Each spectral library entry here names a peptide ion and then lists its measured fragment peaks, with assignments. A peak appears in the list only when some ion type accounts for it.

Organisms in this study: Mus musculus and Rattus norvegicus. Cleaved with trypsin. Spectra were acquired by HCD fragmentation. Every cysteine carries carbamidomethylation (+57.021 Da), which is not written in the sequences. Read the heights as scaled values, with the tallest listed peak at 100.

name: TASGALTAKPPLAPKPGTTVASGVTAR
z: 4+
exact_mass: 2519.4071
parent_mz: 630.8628
(145.061, 6) internal SG
(145.098, 100) a2
(173.093, 52) b2
(173.129, 8) internal TV-CO
(175.120, 15) y1
(183.150, 7) internal PL-CO
(198.088, 6) internal ASG-H2O
(200.140, 8) internal AK
(201.124, 6) internal TV
(211.144, 7) internal PL
(216.099, 21) internal ASG
(226.156, 29) internal KP
(260.123, 4) b3
(297.194, 4) internal AKP
(299.135, 9) b4-H2O
(301.186, 5) internal TAK
(347.205, 8) y3
(370.174, 14) b5-H2O
(379.237, 16) internal PPLA
(388.185, 5) b5
(446.272, 6) y4
(456.245, 4) internal PGTTV
(483.257, 16) b6-H2O
(501.273, 4) b6
(503.295, 15) y5
(507.328, 8) internal PLAPK
(558.807, 12) y12^2
(573.996, 10) y18^3
(590.329, 32) y6
(604.385, 12) internal PPLAPK
(655.338, 4) b8-H2O
(661.365, 32) y7
(671.374, 10) y14^2
(706.900, 7) y15^2
(760.426, 11) y8
(811.979, 13) y17^2
(851.490, 6) y18-H2O^2
(860.493, 86) y18^2
(924.539, 6) y19^2
(960.051, 5) y20^2
(962.522, 4) y10
(1010.576, 6) y21^2
(1019.555, 6) y11
(1116.606, 45) y12
(1341.755, 11) y14
Reliability: 99%

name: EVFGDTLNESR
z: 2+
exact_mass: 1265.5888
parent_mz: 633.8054
(102.056, 6) a1
(120.082, 100) imm F
(158.094, 2) y1-NH3
(175.120, 13) y1
(177.103, 6) internal FG-CO
(187.145, 3) internal TL-CO
(189.088, 2) internal DT-CO
(197.130, 2) internal TL-H2O
(199.072, 2) internal DT-H2O
(201.124, 87) a2
(205.098, 10) internal FG
(211.108, 12) b2-H2O
(215.140, 2) internal TL
(216.099, 5) internal NE-CO
(217.082, 5) internal DT
(228.136, 1) internal LN
(229.119, 27) b2
(244.094, 2) internal NE
(245.126, 2) y2-NH3
(256.094, 2) internal GDT-H2O
(262.152, 21) y2
(274.106, 4) internal GDT
(320.126, 17) internal FGD
(358.178, 6) b3-H2O
(373.184, 1) y3-H2O
(391.196, 8) y3
(408.698, 2) y7-H2O^2
(421.173, 4) internal FGDT
(437.208, 1) y8-H2O^2
(488.215, 4) y4-NH3
(505.238, 28) y4
(510.743, 4) y9-H2O^2
(519.750, 2) y9^2
(601.293, 1) y5-NH3
(618.323, 20) y5
(631.275, 4) b6-H2O
(719.371, 50) y6
(816.392, 4) y7-H2O
(834.397, 27) y7
(873.415, 7) y8-H2O
(891.421, 67) y8
(1020.484, 4) y9-H2O
(1038.489, 62) y9
Reliability: 99%

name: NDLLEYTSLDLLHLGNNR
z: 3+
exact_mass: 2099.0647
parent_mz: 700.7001
(102.056, 15) imm E
(110.072, 23) imm H
(136.076, 31) imm Y
(173.129, 7) internal SL-CO
(175.120, 22) y1
(183.114, 6) internal SL-H2O
(199.181, 16) internal LL-CO
(201.124, 19) internal SL
(202.083, 21) a2
(212.068, 5) b2-H2O
(213.051, 6) b2-NH3
(215.141, 16) internal LE-CO
(227.176, 8) internal LL
(229.121, 16) internal DL
(230.079, 90) b2
(243.136, 24) internal LE
(247.109, 6) internal YT-H2O
(265.119, 20) internal YT
(293.115, 7) internal EY
(298.140, 6) internal SLD-H2O
(315.167, 12) a3
(316.153, 9) internal SLD
(325.151, 8) b3-H2O
(326.136, 11) b3-NH3
(343.163, 100) b3
(355.691, 10) y6^2
(356.219, 6) internal LLE
(428.252, 8) a4
(456.248, 12) b4
(460.228, 40) y4
(573.313, 37) y5
(626.344, 13) y11^2
(676.869, 10) y12^2
(677.370, 16) y12^2 13C
(710.374, 62) y6
(749.386, 5) y13-H2O^2
(758.411, 24) y13^2
(813.914, 8) y14-H2O^2
(822.923, 8) y14^2
(823.451, 41) y7
(879.456, 16) y15^2
(936.539, 22) y8
(1051.566, 31) y9
(1164.642, 8) y10
(1352.727, 7) y12
Reliability: 99%

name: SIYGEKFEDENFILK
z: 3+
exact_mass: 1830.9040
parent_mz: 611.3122
(102.056, 3) imm E
(120.081, 13) imm F
(129.103, 30) y1-H2O
(130.087, 5) y1-NH3
(136.076, 24) imm Y
(147.114, 12) y1
(173.129, 100) a2
(201.124, 16) b2
(221.093, 5) internal YG
(242.186, 3) y2-H2O
(245.078, 2) internal ED
(260.199, 12) y2
(350.134, 2) internal YGE
(359.122, 2) internal DEN
(373.285, 3) y3
(375.203, 2) internal NFI
(462.239, 3) internal GEKF
(634.394, 3) y5
(641.837, 4) y10^2
(734.870, 5) y12^2
(763.441, 3) y6
(807.900, 2) y13-NH3^2
(816.411, 8) y13^2
(816.907, 11) y13^2 13C
(878.459, 5) y7
(1007.497, 8) y8
(1154.572, 7) y9
Reliability: 99%